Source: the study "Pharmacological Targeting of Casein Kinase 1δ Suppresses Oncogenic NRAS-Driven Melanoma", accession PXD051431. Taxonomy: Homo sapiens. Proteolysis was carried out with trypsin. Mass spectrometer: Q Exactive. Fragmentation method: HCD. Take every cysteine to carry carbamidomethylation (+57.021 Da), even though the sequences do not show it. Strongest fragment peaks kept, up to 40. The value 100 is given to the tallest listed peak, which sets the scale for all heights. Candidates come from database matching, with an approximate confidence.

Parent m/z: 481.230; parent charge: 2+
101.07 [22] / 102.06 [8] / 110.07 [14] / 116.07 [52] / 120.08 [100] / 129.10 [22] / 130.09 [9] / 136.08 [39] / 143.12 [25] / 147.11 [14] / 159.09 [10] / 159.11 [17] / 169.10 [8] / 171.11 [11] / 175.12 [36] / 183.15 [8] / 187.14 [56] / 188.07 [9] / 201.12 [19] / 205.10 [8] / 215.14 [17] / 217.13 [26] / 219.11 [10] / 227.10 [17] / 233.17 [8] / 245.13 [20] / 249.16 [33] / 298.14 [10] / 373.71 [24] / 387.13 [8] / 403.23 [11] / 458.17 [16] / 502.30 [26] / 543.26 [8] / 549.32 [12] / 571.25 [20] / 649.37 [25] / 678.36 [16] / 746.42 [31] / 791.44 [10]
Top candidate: CPEALFQP 0.50; CPEAIFQP 0.50
Annotation, taking the likeliest candidate:
116.07: y(1) +P
387.13: b(3) +CPE
458.17: b(4) +A
571.25: b(5) +L
227.10: y(2)-NH3
543.26: a(5)
298.14: PEA internal
101.07: immonium Q
102.06: immonium E
120.08: immonium F